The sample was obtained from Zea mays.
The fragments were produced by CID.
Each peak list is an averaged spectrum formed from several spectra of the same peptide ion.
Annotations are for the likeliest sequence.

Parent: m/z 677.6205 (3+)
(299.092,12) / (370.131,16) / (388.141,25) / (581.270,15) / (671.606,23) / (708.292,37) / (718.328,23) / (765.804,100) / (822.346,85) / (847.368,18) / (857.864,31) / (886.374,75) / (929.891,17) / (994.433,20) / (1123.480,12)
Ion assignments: 299.09 = b4-18 | 370.13 = b5-18 | 388.14 = b5 | 581.27 = y5 | 671.61 = precursor-18^3 | 708.29 = y11^2 | 718.33 = y6 | 765.80 = y12^2 | 822.35 = y13^2 | 847.37 = y7 | 857.86 = y14^2 | 886.37 = y15^2 | 929.89 = y16^2 | 994.43 = y8 | 1123.48 = y9
Proposed peptides:
  DGSGAIDYEEFEHMMTAK, 99%
Modifications: none; Elemental formula: C86H127N21O32S2; Monoisotopic mass: 2029.8397 Da; Share of listed intensity explained: 100%; Stretches of unproven order: D1-G2, Y8-E9, M14-K18